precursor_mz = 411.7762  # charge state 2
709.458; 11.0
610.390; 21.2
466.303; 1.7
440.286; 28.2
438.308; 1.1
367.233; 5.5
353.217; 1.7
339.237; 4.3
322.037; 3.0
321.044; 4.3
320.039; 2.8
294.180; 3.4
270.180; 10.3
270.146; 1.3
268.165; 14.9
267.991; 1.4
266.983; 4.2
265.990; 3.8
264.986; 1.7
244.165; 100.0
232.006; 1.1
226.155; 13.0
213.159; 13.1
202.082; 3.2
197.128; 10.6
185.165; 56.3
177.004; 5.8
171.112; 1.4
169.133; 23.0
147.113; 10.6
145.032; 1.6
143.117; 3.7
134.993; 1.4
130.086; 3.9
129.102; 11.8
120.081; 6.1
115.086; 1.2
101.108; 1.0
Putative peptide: IVGIPVPK
P(correct): 0.99
Theoretical neutral mass: 821.5375 Da | Error: +0.5 ppm | Matched intensity: 87% | Bonds covered: 6 of 7 | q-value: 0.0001 | Source protein: Myopalladin (MYPN, Q86TC9) | Position in protein: 968-975 | Observed mass: 821.538 Da | Stretches of unproven order: P5-V6
Peaks accounted for: y1 +K at 147.113, y2 +P at 244.165, y4 +PV at 440.286, y6 +GI at 610.390, y7 +V at 709.458, b2 +IV at 213.159, b3 +G at 270.180, y1-H2O at 129.102, y1-NH3 at 130.086, y2-H2O at 226.155, a2 at 185.165, internal-GI-CO at 143.117, internal-PV-CO at 169.133, internal-GI at 171.112, internal-PV at 197.128, internal-GIP at 268.165, internal-PVP at 294.180, internal-VGIP at 367.233, imm. K at 101.108

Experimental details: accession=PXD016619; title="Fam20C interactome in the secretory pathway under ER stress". Sample source (organism): Homo sapiens. The sample: strain: HepG2; material: cells; genotype: FLAG-tagged Fam20C overexpression; extract: anti-FLAG immunoprecipitation, in-gel digest. The digest was prepared with trypsin. Spectra were acquired by HCD fragmentation; the instrument was Q Exactive.